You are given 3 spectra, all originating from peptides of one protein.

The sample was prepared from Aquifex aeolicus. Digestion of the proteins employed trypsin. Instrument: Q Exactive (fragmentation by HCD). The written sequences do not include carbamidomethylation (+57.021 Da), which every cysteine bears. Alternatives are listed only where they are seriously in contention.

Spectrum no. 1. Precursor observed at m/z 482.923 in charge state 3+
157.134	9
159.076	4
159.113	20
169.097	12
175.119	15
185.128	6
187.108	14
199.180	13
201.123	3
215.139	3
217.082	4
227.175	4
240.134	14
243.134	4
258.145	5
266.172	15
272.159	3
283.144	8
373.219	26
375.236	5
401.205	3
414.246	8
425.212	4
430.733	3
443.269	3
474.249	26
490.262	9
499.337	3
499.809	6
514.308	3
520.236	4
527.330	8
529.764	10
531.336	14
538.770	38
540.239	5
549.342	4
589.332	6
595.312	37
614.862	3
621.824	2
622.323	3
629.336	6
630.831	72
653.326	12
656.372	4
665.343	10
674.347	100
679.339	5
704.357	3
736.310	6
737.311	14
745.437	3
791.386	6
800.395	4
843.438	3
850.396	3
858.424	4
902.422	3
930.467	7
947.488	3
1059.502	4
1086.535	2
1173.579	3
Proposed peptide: VSALESDVDSLRR [very high]
Identified fragments: {"175.12": "y1", "531.34": "y4", "266.17": "y4++", "745.44": "y6", "373.22": "y6++", "430.73": "y7++", "947.49": "y8", "474.25": "y8++", "538.77": "y9++", "595.31": "y10++", "630.83": "y11++", "674.35": "y12++", "187.11": "b2", "258.15": "b3", "514.31": "y4-NH3", "629.34": "y5-NH3", "843.44": "y7-NH3", "930.47": "y8-NH3", "1059.50": "y9-NH3", "529.76": "y9-H2O++", "621.82": "y11-H2O++", "622.32": "y11-NH3++", "665.34": "y12-H2O++", "169.10": "b2-H2O", "240.13": "b3-H2O", "159.11": "a2", "157.13": "internal AL-CO", "159.08": "internal SA", "185.13": "internal AL", "201.12": "internal SL", "215.14": "internal LE-CO", "217.08": "internal ES", "243.13": "internal LE", "272.16": "internal SAL", "401.21": "internal SALE"}

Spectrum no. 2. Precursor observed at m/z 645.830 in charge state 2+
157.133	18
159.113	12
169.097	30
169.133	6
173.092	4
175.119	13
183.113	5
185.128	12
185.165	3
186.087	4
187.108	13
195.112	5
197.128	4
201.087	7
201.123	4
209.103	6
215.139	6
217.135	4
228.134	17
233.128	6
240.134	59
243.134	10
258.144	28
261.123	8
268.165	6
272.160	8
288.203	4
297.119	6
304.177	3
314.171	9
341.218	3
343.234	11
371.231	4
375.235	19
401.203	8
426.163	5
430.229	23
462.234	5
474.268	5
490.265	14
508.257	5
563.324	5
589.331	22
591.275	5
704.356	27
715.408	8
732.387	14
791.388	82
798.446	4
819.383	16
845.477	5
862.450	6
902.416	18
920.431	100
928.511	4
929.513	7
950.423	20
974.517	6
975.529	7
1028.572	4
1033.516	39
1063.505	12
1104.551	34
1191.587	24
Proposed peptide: VSALESDVDSLR [very high]
Identified fragments: {"175.12": "y1", "288.20": "y2", "375.24": "y3", "490.27": "y4", "589.33": "y5", "704.36": "y6", "791.39": "y7", "920.43": "y8", "1033.52": "y9", "1104.55": "y10", "1191.59": "y11", "187.11": "b2", "258.14": "b3", "371.23": "b4", "902.42": "y8-H2O", "508.26": "y9-H2O++", "169.10": "b2-H2O", "240.13": "b3-H2O", "159.11": "a2", "343.23": "a4", "157.13": "internal AL-CO", "183.11": "internal SL-H2O", "185.13": "internal AL", "201.12": "internal SL", "215.14": "internal LE-CO", "243.13": "internal LE", "272.16": "internal SAL", "314.17": "internal ALE", "401.20": "internal SALE"}

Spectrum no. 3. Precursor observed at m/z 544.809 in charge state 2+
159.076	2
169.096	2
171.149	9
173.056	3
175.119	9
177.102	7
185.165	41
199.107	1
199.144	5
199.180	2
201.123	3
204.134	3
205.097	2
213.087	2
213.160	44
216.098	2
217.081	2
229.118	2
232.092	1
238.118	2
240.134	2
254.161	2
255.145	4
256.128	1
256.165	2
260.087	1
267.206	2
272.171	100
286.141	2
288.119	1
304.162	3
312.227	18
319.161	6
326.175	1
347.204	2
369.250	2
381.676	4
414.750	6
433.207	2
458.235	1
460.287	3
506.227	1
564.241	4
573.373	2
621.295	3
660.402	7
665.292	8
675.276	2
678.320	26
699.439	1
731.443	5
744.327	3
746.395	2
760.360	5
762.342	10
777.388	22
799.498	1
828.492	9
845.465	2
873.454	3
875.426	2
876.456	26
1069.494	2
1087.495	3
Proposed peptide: VIVVGYADPR [very high]
Identified fragments: {"175.12": "y1", "272.17": "y2", "458.24": "y4", "621.30": "y5", "678.32": "y6", "777.39": "y7", "876.46": "y8", "213.16": "b2", "312.23": "b3", "254.16": "y2-H2O", "255.15": "y2-NH3", "760.36": "y7-NH3", "185.17": "a2", "171.15": "internal VV-CO", "199.14": "internal VV", "213.09": "internal DP", "256.17": "internal VVG", "369.25": "internal IVVG"}
Further peaks fit a co-eluting peptide: GFSQKPDIPTMEER [z=3] - b2 205.10, y2 304.16, y4 564.24, y5 665.29, y6 762.34, y7 875.43

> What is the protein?
Peptidoglycan associated lipoprotein (pal, O67903).

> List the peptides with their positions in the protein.
VSALESDVDSLR (68-79), VSALESDVDSLRR (68-80), VIVVGYADPR (134-143).

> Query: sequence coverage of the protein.
They cover 11% of the protein, 23 of its 203 residues.